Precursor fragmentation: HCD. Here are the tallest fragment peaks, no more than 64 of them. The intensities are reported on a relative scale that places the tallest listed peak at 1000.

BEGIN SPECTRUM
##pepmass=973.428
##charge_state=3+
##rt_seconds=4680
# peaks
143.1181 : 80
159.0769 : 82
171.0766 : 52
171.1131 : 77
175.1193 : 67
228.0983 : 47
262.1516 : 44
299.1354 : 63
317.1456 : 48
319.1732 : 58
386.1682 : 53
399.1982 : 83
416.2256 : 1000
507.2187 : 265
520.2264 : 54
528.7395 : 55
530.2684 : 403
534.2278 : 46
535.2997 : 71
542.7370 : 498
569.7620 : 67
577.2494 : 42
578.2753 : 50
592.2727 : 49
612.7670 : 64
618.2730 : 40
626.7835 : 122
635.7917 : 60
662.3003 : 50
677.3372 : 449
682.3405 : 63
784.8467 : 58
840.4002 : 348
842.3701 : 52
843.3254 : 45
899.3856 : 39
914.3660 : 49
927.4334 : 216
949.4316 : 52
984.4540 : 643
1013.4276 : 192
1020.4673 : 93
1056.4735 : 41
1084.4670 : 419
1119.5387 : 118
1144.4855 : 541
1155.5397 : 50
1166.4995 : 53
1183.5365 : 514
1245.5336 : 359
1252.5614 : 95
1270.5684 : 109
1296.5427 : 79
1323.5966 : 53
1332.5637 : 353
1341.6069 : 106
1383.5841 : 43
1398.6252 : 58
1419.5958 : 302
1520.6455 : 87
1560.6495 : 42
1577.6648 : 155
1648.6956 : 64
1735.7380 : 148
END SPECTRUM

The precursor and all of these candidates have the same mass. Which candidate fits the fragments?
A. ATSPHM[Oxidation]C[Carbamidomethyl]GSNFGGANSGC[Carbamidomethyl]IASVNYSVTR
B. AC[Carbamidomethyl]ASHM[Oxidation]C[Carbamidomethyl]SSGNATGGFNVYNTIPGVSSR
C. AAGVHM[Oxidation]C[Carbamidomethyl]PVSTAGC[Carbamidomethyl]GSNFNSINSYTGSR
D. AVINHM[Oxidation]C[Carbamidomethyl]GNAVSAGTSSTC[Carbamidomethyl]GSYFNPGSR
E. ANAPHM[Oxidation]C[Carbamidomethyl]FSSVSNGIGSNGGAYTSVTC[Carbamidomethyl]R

AVINHM[Oxidation]C[Carbamidomethyl]GNAVSAGTSSTC[Carbamidomethyl]GSYFNPGSR, candidate D. b and y ion matches: 1 for A, 2 for B, 3 for C, 32 for D and 2 for E.

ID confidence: 0.99
Marked peaks: 416.2256 (y4); 984.4540 (y9); 1144.4855 (y10); 1183.5365 (b11); 542.7370 (b10++); 677.3372 (y6); 1084.4670 (b10); 530.2684 (y5); 1245.5336 (y11); 1332.5637 (y12); 840.4002 (y7); 1419.5958 (y13); 507.2187 (b9++); 927.4334 (y8); 1013.4276 (b9); 1577.6648 (y15); 1735.7380 (y17); 626.7835 (b12-H2O++); 1119.5387 (b11-CH4SO); 1270.5684 (b12); 1341.6069 (b13); 1252.5614 (b12-H2O); 1020.4673 (b10-CH4SO); 1520.6455 (y14); 399.1982 (y4-NH3); 159.0769 (internal SA); 143.1181 (a2); 171.1131 (b2); 535.2997 (b5); 175.1193 (y1); 1648.6956 (y16); 682.3405 (b6); 635.7917 (b12++); 784.8467 (b16-H2O++); 319.1732 (y3); 1398.6252 (b14); 1323.5966 (b13-H2O); 1166.4995 (b11-NH3); 842.3701 (b7); 949.4316 (b9-CH4SO); 1155.5397 (a11); 662.3003 (b13-H2O++); 592.2727 (b11++); 317.1456 (internal SAGT); 534.2278 (b10-NH3++); 262.1516 (y2); 1560.6495 (y15-NH3); 1056.4735 (a10); 899.3856 (b8)